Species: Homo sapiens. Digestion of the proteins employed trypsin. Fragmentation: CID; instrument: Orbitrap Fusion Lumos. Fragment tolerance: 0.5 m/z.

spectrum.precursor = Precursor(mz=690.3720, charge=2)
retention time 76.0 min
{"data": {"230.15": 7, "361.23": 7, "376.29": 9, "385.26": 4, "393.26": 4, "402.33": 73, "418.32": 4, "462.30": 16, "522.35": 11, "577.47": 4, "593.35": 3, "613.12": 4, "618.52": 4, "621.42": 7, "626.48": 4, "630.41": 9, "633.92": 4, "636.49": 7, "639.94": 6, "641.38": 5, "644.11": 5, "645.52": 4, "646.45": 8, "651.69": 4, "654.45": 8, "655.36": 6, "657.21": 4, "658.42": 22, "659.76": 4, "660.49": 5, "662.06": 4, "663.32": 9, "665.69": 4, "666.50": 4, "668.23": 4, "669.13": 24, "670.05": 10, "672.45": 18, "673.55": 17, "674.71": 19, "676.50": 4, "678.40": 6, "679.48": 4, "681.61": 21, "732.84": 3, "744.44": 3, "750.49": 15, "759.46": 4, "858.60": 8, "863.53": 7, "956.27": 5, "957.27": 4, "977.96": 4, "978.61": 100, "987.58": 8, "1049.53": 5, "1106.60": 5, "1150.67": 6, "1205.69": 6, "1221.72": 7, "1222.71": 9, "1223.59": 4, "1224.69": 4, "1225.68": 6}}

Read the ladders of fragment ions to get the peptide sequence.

Precursor m/z 690.3720, charge 2+, neutral mass 1378.729 Da.

y series, read from the C-terminus, beginning at water plus a proton (19.018):
y(n) 402.33: +383.31 = an unassigned stretch
y(n) 630.41: +228.08 = perhaps D + L/I, or E + V, or M + P, or N + N (order unknown)
y(n) 759.46: +129.05 = E
y(n) 858.60: +99.14 = V
y(n) 987.58: +128.98 = E
Whole peptide (MH+) minus the last y ion: 392.16 = Y with the terminal +229.16

Reading from the N-terminal end, the b series starts at a proton (1.007):
b1 393.26: +392.25 = Y with the terminal +229.16
b2 522.35: +129.09 = E
b3 621.42: +99.07 = V
b4 750.49: +129.07 = E
b5 863.53: +113.04 = L/I
b6 978.61: +115.08 = D
b7 1049.53: +70.92 = A
b8 1106.60: +57.07 = G
b9 1205.69: +99.09 = V
Interval from the last b ion to the full peptide (MH+ less H2O): 156.04 = R

Match: [TMT6plex]-YEVELDAGVR, calculated mass 1378.730 Da. The masses do not tell L from I, so that choice is not read from the ladders.

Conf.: almost certain, 99%
Peaks accounted for: y4-NH3 = 385.26, b1 = 393.26, y4 = 402.33, b2 = 522.35, a3 = 593.35, b3 = 621.42, y6 = 630.41, precursor-H2O²⁺ = 681.61, b4 = 750.49, y7 = 759.46, y8 = 858.60, b5 = 863.53, b6 = 978.61, y9 = 987.58, b7 = 1049.53, b8 = 1106.60, b9 = 1205.69